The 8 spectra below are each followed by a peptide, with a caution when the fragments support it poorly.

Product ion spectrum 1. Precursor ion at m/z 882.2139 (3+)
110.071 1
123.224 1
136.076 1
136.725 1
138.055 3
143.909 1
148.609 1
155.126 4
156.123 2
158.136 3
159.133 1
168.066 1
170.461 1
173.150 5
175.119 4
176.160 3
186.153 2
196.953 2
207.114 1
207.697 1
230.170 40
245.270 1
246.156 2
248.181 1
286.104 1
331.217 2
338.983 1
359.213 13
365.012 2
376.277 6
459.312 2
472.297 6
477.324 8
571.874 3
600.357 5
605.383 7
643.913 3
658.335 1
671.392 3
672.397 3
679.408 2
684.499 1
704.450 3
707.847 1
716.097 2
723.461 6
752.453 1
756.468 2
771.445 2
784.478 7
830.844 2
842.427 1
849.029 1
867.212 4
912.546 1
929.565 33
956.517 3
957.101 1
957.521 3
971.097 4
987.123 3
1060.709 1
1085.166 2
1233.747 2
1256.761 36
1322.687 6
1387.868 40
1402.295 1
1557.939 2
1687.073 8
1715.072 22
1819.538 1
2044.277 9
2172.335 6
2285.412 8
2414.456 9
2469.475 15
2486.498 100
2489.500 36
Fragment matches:
- y1 +K[+229.1629], 376.28
- y2 +T, 477.32
- y3 +Q, 605.38
- y4 +V, 704.45
- y6 +PQ, 929.57
- y7(2+) +K[+229.1629], 643.91
- y8 +T, 1387.87
- y11(2+) +LK[+229.1629]D, 987.12
- y12 +A, 2044.28
- y13 +Q, 2172.34
- y14 +I, 2285.41
- b1 +[+229.1629]-E, 359.21
- b2 +I, 472.30
- b3 +Q, 600.36
- b4 +A, 671.39
- b5 +L, 784.48
- b7 +K[+229.1629]D, 1256.76
- b8(2+) +T, 679.41
- b9 +K[+229.1629], 1715.07
- y2-18, 459.31
- b9-18(2+), 849.03
- a1, 331.22
- a9, 1687.07
- whole tag, 230.17
- b4 iso1, 672.40
ID: [+229.1629]-EIQALK[+229.1629]DTK[+229.1629]PQVQTK[+229.1629] selected as M+1
Confidence in the match: 0.99
Competing matches: -
Formula: C107[13C]16H211N25[15N]4O33
Measured neutral mass: 2643.620 Da (M+1 peak)
Order not shown by the fragments: K6-D7, P10-Q11

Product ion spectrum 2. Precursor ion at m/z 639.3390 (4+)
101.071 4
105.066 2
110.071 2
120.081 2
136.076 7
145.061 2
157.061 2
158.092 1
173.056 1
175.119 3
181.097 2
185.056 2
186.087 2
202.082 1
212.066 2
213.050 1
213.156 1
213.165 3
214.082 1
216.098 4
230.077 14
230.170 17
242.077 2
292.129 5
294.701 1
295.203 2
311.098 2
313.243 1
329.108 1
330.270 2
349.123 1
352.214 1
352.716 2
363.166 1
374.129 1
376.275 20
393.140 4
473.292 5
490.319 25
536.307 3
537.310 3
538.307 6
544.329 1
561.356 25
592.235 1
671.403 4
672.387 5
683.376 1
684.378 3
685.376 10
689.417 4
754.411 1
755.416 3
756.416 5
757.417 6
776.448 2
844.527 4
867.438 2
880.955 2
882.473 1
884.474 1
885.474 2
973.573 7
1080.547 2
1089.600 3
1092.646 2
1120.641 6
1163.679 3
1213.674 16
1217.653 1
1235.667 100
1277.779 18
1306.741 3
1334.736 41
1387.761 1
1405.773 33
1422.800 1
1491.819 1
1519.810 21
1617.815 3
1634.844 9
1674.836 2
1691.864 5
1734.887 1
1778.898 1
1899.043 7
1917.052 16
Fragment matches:
- y1 +K[+229.1629], 376.28
- y2 +N, 490.32
- y3 +A, 561.36
- y4 +Q, 689.42
- y5 +S, 776.45
- b3 +[+229.1629]-K[+229.1629]QE, 844.53
- b4 +E, 973.57
- b5 +F, 1120.64
- b6 +D, 1235.67
- b7 +V, 1334.74
- b8 +A, 1405.77
- b9 +N, 1519.81
- b10 +N[+0.9840], 1634.84
- b11 +G, 1691.86
- b12 +S, 1778.90
- y2-17, 473.29
- y3-17, 544.33
- y4-18, 671.40
- y4-17, 672.39
- b6-18, 1217.65
- b8-18, 1387.76
- b10-17, 1617.82
- b11-17, 1674.84
- a5, 1092.65
- a7, 1306.74
- a9, 1491.82
- int. GS, 145.06
- int. AN-28, 158.09
- int. N[+0.9840]G, 173.06
- int. AN, 186.09
- int. NN[+0.9840]-28, 202.08
- int. SQ, 216.10
- int. NN[+0.9840], 230.08
- int. NN[+0.9840]GS, 374.13
- imm. Q, 101.07
- imm. F, 120.08
- whole tag, 230.17
ID: [+229.1629]-K[+229.1629]QEEFDVANN[+0.9840]GSSQANK[+229.1629]
Confidence in the match: 0.90
Competing matches: [+229.1629]-K[+229.1629]QEEFDVAN[+0.9840]NGSSQANK[+229.1629] (confidence 0.05)
Formula: C100[13C]12H179N26[15N]3O38
Measured neutral mass: 2553.327 Da
Order not shown by the fragments: K1-E3

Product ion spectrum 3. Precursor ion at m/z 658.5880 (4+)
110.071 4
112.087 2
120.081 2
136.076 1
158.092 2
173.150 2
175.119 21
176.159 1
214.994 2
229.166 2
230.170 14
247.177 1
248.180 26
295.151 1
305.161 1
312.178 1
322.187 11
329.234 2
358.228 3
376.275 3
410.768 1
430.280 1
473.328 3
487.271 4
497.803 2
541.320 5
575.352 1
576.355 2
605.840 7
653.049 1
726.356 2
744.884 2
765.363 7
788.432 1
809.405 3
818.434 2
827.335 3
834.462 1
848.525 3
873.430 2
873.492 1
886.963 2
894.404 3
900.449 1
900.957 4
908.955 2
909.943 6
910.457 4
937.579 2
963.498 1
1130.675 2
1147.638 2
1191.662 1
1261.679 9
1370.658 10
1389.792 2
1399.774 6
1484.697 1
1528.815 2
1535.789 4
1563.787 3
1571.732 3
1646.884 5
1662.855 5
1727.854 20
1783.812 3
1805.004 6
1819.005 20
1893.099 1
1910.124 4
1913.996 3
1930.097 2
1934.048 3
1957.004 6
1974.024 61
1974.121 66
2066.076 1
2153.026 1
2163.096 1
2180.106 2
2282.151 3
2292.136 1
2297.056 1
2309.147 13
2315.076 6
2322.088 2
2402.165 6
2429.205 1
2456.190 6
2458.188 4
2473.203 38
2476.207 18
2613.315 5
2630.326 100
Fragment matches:
- y1 +R, 175.12
- y2 +F, 322.19
- y6, 827.34
- y9 +AK[+229.1629]D, 1370.66
- y10 +N, 1484.70
- y13 +PSN[+0.9840], 1783.81
- b4, 848.53
- b7 +PSN[+0.9840], 1147.64
- b8 +N, 1261.68
- b11 +AK[+229.1629]D, 1805.00
- b12 +E, 1934.05
- y1-17, 158.09
- y2-17, 305.16
- b14-18, 2163.10
- b15-18, 2292.14
- imm. R-17, 112.09
- imm. F, 120.08
- whole tag, 230.17
ID: [+229.1629]-SSSK[+229.1629]PSN[+0.9840]NAK[+229.1629]DEC[+57.0215]SEFR
Confidence in the match: 0.75
Competing matches: -
Measured neutral mass: 2630.323 Da

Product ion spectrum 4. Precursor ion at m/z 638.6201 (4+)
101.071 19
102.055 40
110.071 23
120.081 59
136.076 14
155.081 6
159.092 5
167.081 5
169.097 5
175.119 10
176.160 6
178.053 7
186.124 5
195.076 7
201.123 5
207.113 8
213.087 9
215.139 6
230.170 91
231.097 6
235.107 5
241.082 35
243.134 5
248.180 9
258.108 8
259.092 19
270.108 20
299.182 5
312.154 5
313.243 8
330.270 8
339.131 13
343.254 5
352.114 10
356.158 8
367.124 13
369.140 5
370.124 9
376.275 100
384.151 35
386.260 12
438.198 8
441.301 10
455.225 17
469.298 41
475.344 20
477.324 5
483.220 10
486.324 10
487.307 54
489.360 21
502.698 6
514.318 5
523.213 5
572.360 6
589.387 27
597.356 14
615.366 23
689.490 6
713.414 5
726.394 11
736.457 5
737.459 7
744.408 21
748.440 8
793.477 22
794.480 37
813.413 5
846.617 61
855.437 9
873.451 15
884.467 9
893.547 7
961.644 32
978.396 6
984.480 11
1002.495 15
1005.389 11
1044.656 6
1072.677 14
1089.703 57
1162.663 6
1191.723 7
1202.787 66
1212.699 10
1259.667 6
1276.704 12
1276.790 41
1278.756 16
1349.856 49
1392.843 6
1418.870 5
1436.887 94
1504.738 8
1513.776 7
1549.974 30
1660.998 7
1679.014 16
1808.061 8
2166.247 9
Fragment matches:
- y1 +K[+229.1629], 376.28
- y2 +L, 489.36
- y3 +K[+229.1629], 846.62
- y4 +D, 961.64
- y5 +Q, 1089.70
- y6 +L, 1202.79
- y7 +F, 1349.86
- y8 +S, 1436.89
- y9 +L, 1549.97
- y10 +E, 1679.01
- y11 +E, 1808.06
- b2 +EK[+229.1629], 487.31
- b3 +Q, 615.37
- b4 +E, 744.41
- b5 +E, 873.45
- b6 +E, 1002.50
- y5-17, 1072.68
- y8-18, 1418.87
- y10-18, 1661.00
- b2-18, 469.30
- b3-18, 597.36
- b3-18(2+), 299.18
- b4-18, 726.39
- b5-18, 855.44
- b6-18, 984.48
- a1, 102.06
- int. LS, 201.12
- int. SF-28, 207.11
- int. EL-28, 215.14
- int. EE-28, 231.10
- int. SF, 235.11
- int. EE-18, 241.08
- int. EL, 243.13
- int. QE, 258.11
- int. EE, 259.09
- int. K[+229.1629]Q, 486.32
- imm. Q, 101.07
- imm. F, 120.08
- whole tag, 230.17
ID: EK[+229.1629]QEEELSFLQDK[+229.1629]LK[+229.1629]
Confidence in the match: 0.99
Competing matches: -
Formula: C106[13C]12H194N23[15N]3O35
Measured neutral mass: 2550.451 Da
Order not shown by the fragments: E1-K2

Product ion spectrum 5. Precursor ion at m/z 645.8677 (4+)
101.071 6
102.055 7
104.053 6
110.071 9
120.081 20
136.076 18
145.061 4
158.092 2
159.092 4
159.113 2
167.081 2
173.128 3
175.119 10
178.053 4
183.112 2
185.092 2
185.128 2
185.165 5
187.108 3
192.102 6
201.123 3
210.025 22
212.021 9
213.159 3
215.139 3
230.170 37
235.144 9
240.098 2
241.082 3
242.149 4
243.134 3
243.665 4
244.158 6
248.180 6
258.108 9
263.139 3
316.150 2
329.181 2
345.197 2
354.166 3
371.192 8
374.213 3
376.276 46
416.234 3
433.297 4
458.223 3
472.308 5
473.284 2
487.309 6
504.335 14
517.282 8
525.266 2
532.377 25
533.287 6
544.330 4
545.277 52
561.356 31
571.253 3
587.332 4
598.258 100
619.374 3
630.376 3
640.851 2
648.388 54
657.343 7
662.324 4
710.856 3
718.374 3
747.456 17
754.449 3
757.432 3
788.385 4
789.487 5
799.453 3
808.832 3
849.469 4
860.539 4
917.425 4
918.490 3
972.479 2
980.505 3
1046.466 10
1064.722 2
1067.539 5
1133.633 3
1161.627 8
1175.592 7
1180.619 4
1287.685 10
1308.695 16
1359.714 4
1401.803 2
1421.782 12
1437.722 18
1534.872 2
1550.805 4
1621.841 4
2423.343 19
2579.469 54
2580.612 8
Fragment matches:
- y1 +K[+229.1629], 376.28
- y2 +Q, 504.34
- y3 +G, 561.36
- y4 +S, 648.39
- y5 +V, 747.46
- y6 +L, 860.54
- b2 +YV, 263.14
- b5 +NK[+229.1629]D, 849.47
- b6 +M, 980.51
- b7 +S, 1067.54
- b8 +I, 1180.62
- b10 +QE, 1437.72
- b11 +L, 1550.81
- b12 +A, 1621.84
- y2-17, 487.31
- y2-17(2+), 244.16
- y3-17, 544.33
- y4-18, 630.38
- b5-18(2+), 416.23
- b7-18(2+), 525.27
- b10-17(2+), 710.86
- a2, 235.14
- int. SIQ, 329.18
- int. IQE, 371.19
- int. SIQE, 458.22
- int. NK[+229.1629]D, 587.33
- int. NK[+229.1629]DM, 718.37
- imm. Q, 101.07
- imm. E, 102.06
- imm. M, 104.05
- imm. Y, 136.08
- whole tag, 230.17
ID: YVNK[+229.1629]DMSIQELAVLVSGQK[+229.1629]
Confidence in the match: 0.99
Competing matches: -
Formula: C109[13C]8H196N26[15N]2O34S
Measured neutral mass: 2579.442 Da
Order not shown by the fragments: Y1-V2, N3-D5, Q9-E10

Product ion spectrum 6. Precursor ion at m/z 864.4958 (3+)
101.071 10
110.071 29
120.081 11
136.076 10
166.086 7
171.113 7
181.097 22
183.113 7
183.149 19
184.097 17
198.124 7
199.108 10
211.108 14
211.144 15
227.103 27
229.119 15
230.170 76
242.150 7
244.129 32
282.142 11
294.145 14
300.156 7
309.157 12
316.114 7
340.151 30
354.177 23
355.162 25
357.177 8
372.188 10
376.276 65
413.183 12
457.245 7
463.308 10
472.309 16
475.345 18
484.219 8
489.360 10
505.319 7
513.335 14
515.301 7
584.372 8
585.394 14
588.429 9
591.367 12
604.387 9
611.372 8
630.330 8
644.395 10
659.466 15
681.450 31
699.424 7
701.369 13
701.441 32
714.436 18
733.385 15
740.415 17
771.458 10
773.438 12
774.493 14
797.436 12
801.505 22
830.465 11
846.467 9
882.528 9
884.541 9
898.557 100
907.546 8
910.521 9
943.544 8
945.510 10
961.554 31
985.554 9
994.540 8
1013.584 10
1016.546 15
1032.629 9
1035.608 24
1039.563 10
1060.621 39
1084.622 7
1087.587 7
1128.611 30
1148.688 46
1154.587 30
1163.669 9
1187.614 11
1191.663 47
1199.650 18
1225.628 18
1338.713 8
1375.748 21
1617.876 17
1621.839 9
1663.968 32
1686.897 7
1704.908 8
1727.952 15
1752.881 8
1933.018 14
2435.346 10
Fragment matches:
- y1 +K[+229.1629], 376.28
- y2 +V, 475.35
- y3 +L, 588.43
- y4 +A, 659.47
- y5 +D, 774.49
- b4, 961.55
- b5 +V, 1060.62
- b6 +M, 1191.66
- b8 +PS, 1375.75
- b10 +IQ[+0.9840], 1617.88
- b11 +S, 1704.91
- b13 +LD, 1933.02
- b2-18, 457.25
- b4-18, 943.54
- b11-18, 1686.90
- a5, 1032.63
- a6, 1163.67
- whole tag, 230.17
ID: [+229.1629]-MNK[+229.1629]EVMPSIQ[+0.9840]SLDALVK[+229.1629]
Confidence in the match: 0.98
Competing matches: -
Formula: C106[13C]12H202N23[15N]3O33S2
Measured neutral mass: 2590.466 Da
Order not shown by the fragments: M1-E4, P7-S8, I9-Q10

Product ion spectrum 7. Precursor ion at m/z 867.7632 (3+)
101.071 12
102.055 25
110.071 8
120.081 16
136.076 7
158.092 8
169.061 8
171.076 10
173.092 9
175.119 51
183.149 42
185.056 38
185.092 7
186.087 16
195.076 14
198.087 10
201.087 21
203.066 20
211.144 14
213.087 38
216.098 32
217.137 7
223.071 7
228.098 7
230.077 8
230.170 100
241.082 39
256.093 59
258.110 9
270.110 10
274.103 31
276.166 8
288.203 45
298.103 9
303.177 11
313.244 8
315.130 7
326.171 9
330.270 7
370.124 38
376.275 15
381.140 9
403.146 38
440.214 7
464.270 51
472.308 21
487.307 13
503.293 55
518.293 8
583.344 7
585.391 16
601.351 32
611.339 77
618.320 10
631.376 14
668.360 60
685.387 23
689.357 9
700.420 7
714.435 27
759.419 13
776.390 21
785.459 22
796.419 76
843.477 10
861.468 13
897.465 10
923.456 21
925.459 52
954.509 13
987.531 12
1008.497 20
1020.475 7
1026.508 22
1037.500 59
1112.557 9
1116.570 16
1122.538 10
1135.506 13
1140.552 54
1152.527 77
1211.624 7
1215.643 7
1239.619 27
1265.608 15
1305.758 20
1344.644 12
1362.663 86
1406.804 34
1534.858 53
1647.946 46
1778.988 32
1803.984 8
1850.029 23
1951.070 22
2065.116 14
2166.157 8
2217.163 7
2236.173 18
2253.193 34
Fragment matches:
- y1 +R, 175.12
- y2 +T, 276.17
- y4 +QV, 503.29
- y5 +D, 618.32
- y6 +A, 689.36
- y7 +S, 776.39
- y8 +F, 923.46
- y9 +N, 1037.50
- y10 +N[+0.9840], 1152.53
- y11 +L, 1265.61
- y12 +P, 1362.66
- b2 +[+229.1629]-YA, 464.27
- b3 +F, 611.34
- b4 +G, 668.36
- b5 +Q, 796.42
- b6 +E, 925.46
- b7 +T, 1026.51
- b8 +N, 1140.55
- b9 +V, 1239.62
- y1-17, 158.09
- y9-17, 1020.48
- y10-17, 1135.51
- y12-18, 1344.64
- b7-18, 1008.50
- b8-18, 1122.54
- a3, 583.34
- a6, 897.47
- a8, 1112.56
- a9, 1211.62
- int. SAD-18, 256.09
- int. SAD, 274.10
- int. GQE, 315.13
- int. PLN[+0.9840], 326.17
- int. PLN[+0.9840]N, 440.21
- imm. Q, 101.07
- imm. E, 102.06
- imm. F, 120.08
- imm. Y, 136.08
- whole tag, 230.17
ID: [+229.1629]-YAFGQETNVPLN[+0.9840]NFSADQVTR
Confidence in the match: 0.98
Competing matches: -
Formula: C112[13C]4H174N29[15N]O38
Measured neutral mass: 2600.268 Da
Order not shown by the fragments: Y1-A2, Q18-V19

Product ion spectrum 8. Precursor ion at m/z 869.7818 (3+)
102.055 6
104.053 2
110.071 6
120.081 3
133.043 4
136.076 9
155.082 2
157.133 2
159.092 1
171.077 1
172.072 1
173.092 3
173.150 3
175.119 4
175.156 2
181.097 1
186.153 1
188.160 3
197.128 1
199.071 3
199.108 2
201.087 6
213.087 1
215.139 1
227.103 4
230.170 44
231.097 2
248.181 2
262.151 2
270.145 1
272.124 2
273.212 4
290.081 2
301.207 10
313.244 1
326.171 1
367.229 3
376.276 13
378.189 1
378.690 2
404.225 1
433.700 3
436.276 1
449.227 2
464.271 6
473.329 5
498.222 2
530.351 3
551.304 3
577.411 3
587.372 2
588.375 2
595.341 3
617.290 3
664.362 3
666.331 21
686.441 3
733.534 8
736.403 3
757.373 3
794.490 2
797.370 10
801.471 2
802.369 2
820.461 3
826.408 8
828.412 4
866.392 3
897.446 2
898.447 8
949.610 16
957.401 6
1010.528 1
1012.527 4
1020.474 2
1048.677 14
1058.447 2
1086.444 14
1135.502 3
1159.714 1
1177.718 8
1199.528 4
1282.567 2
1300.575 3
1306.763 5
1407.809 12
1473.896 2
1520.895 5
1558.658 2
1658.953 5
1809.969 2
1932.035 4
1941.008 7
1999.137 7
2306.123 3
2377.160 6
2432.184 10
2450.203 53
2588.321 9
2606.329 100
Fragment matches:
- y1 +K[+229.1629], 376.28
- y2 +K[+229.1629], 733.53
- y4 +SE, 949.61
- y5 +V, 1048.68
- y6 +E, 1177.72
- y7 +E, 1306.76
- y8 +T, 1407.81
- y9 +L, 1520.90
- y11 +C[+57.0215]E, 1809.97
- y12 +M, 1941.01
- y15 +YSD, 2306.12
- b1 +[+229.1629]-A, 301.21
- b2 +Y, 464.27
- b3 +S, 551.30
- b4 +D, 666.33
- b5 +M, 797.37
- b6 +C[+57.0215], 957.40
- b7 +E, 1086.44
- b8 +L, 1199.53
- b9 +T, 1300.58
- b11 +EE, 1558.66
- y6-18, 1159.71
- b9-18, 1282.57
- a1, 273.21
- a2, 436.28
- a7, 1058.45
- precursor, 2606.33
- imm. E, 102.06
- imm. M, 104.05
- imm. C(cam), 133.04
- imm. Y, 136.08
- whole tag, 230.17
ID: [+229.1629]-AYSDMC[+57.0215]ELTEEVSEK[+229.1629]K[+229.1629] selected as M+1
Confidence in the match: 0.99
Competing matches: -
Formula: C103[13C]12H187N22[15N]3O38S2
Measured neutral mass: 2606.324 Da (M+1 peak)
Order not shown by the fragments: S13-E14

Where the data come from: Sample organism: Homo sapiens. The enzyme used for digestion was trypsin. Instrument of acquisition: Q Exactive HF-X. Multiply charged fragments may be listed at their singly charged m/z, since the data were charge-deconvoluted.